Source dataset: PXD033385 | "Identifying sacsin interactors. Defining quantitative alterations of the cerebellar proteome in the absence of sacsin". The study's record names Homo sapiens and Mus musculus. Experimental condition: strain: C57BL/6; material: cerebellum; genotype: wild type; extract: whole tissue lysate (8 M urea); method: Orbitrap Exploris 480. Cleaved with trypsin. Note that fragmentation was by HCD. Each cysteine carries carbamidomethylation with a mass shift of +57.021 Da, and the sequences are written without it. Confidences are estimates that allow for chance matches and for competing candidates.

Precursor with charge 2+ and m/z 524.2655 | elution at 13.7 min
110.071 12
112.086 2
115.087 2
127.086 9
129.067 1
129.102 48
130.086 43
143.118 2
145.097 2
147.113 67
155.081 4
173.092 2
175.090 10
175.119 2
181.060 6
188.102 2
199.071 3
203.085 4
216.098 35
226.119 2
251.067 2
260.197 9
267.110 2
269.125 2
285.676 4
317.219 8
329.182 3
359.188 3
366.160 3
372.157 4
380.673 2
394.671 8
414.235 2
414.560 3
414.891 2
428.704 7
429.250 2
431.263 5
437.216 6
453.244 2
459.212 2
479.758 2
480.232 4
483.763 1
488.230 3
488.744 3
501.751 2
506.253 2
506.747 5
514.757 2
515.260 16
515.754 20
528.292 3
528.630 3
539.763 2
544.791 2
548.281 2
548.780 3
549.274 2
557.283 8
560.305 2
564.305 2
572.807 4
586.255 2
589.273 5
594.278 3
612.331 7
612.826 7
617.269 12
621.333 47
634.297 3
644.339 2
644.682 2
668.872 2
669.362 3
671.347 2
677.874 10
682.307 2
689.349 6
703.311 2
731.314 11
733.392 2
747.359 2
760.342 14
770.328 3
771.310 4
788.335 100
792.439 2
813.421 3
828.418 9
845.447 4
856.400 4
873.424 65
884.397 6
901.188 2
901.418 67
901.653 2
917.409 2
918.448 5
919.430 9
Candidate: AMREENGLK, probability 99%
Chemical formula: C42H74N14O15S
Calculated monoisotopic mass: 1046.5179 Da
Mass error: -1.4 ppm
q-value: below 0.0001
Measured neutral mass: 1046.516 Da
Residues the ladder does not order: none
Ion assignments: immonium R-NH3 = 112.086, y1-H2O = 129.102, y1-NH3 = 130.086, y1 = 147.113, a2 = 175.090, b2 = 203.085, y2 = 260.197, y3 = 317.219, b3 = 359.188, b6^2+ = 366.160, b7^2+ = 394.671, y4-NH3 = 414.235, y4 = 431.263, y8-NH3^2+ = 480.232, b4 = 488.230, y8^2+ = 488.744, prec-H2O^2+ = 515.260, prec-NH3^2+ = 515.754, y5 = 560.305, a5 = 589.273, b5 = 617.269, y6 = 689.349, b6 = 731.314, a7 = 760.342, b7-H2O = 770.328, b7-NH3 = 771.310, b7 = 788.335, y7-NH3 = 828.418, y7 = 845.447, a8 = 873.424, b8-NH3 = 884.397, b8 = 901.418